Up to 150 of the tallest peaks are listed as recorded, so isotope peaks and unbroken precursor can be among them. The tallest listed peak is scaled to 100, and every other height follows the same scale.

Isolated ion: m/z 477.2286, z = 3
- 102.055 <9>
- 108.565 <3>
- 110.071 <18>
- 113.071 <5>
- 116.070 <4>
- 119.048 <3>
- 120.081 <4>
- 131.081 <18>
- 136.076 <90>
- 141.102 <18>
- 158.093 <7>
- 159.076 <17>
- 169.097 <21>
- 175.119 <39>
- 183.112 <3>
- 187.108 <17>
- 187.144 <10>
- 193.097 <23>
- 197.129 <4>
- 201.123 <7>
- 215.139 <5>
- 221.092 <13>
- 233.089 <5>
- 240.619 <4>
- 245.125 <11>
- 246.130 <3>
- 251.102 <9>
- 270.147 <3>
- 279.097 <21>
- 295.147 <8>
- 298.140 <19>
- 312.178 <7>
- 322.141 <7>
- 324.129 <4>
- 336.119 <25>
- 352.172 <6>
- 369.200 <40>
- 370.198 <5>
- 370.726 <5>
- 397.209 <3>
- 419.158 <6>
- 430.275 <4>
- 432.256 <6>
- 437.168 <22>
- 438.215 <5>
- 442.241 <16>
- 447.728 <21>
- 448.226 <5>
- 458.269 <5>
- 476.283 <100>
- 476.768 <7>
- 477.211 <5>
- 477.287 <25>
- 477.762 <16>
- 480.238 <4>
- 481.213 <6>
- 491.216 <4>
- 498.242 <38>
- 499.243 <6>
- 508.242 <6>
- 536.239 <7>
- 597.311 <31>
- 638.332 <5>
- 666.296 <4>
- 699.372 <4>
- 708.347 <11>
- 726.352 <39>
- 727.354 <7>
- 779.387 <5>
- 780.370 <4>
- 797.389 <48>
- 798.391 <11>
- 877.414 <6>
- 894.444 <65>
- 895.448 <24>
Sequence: TGYDVPAEVEGHR [confident, 99%]
Mods: none
Elemental formula: C61H92N18O22
Mass error: +0.4 ppm
Backbone bonds with an ion: 11 of 12
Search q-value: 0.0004
Observed mass: 1428.664 Da
Ion assignments: 102.055 = Imm-E | 110.071 = Imm-H | 131.081 = a2 | 136.076 = Imm-Y | 141.102 = internal PA-28 | 158.093 = y1-17 | 159.076 = b2 | 169.097 = internal PA | 175.119 = y1 | 193.097 = internal GY-28 | 197.129 = internal VP | 221.092 = internal GY | 240.619 = y4-18^2 | 251.102 = internal YD-28 | 279.097 = internal YD | 298.140 = internal PAE | 312.178 = y2 | 322.141 = b3 | 324.129 = internal EGH | 336.119 = internal GYD | 352.172 = y3-17 | 369.200 = y3 | 397.209 = internal VPAE | 419.158 = b4-18 | 437.168 = b4 | 447.728 = y8^2 | 448.226 = y8^2 iso1 | 481.213 = y4-17 | 498.242 = y4 | 499.243 = y4 iso1 | 508.242 = a5 | 536.239 = b5 | 597.311 = y5 | 708.347 = y6-18 | 726.352 = y6 | 727.354 = y6 iso1 | 779.387 = y7-18 | 780.370 = y7-17 | 797.389 = y7 | 798.391 = y7 iso1 | 877.414 = y8-17 | 894.444 = y8 | 895.448 = y8 iso1

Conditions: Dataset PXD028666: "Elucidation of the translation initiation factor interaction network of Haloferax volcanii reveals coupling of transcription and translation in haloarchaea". The sample was obtained from Haloferax volcanii. Sample conditions: material: cytoplasmic extract, nickel affinity eluate; extract: His6-tag co-affinity isolation, tryptic digest. Peptides were produced with trypsin as the protease. Instrument: LTQ Orbitrap Velos; fragmentation: HCD.